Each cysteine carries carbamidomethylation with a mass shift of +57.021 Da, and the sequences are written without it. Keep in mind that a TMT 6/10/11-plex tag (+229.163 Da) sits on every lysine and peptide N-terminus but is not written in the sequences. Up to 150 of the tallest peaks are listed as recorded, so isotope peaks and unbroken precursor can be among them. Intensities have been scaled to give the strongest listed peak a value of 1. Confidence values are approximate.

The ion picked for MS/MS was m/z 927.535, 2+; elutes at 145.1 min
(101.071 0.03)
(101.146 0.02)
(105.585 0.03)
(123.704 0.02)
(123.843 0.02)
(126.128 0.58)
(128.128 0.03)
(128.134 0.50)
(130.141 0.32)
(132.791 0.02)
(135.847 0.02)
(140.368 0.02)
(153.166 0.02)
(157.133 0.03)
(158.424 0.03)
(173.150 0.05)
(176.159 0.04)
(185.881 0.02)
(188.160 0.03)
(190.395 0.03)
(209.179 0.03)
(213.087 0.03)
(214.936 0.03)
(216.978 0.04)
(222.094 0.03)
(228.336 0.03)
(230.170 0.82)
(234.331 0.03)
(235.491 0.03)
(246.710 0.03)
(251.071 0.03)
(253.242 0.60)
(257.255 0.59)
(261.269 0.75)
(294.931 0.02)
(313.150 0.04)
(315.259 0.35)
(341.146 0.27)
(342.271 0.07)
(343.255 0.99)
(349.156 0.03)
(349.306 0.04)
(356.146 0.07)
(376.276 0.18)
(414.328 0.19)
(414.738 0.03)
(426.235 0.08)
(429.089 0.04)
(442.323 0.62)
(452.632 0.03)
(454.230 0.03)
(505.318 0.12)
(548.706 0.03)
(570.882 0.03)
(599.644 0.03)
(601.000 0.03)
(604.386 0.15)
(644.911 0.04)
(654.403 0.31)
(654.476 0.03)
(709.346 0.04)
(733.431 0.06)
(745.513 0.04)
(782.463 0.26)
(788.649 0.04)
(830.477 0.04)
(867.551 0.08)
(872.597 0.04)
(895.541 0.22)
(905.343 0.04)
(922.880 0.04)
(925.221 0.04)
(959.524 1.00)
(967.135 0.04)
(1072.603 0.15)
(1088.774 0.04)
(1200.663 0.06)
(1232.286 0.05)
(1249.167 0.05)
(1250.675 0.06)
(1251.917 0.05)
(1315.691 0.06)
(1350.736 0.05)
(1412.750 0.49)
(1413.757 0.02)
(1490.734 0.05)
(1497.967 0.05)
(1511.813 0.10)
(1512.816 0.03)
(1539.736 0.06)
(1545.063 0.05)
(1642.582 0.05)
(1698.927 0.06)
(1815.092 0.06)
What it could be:
  LVPDQLPEEVEK: near certain
Modifications: only the fixed ones; Molecular formula: C78[13C]8H142N16[15N]2O26; Theoretical neutral mass: 1853.0552 Da; Intensity explained: 66%; Cleavages seen: 10 of 11; Species: Mytilus galloprovincialis; Order not fixed by the main ion series: P7-E8
Assignments: 959.524 y6, 343.255 b1, 230.170 intact tag, 442.323 b2, 126.128 tag reporter, 128.134 tag reporter, 1412.750 y10, 315.259 a1, 130.141 tag reporter, 654.403 b4, 341.146 int(PDQ), 782.463 b5, 895.541 b6, 414.328 a2, 376.276 y1, 604.386 y3, 1072.603 y7, 505.318 y2, 1511.813 y11, 867.551 a6, 356.146 int(PEE), 1250.675 b9, 733.431 y4, 1315.691 y9, 1200.663 y8, 454.230 int(PDQL), 1512.816 y11 M+1, 101.071 imm Q, 213.087 int(PD), 128.128 tag reporter, 1413.757 y10 M+1

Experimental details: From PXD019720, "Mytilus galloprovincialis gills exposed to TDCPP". Sampled organism(s): Mytilus galloprovincialis. Protease for the digest: trypsin. Spectrometer: LTQ Orbitrap Elite.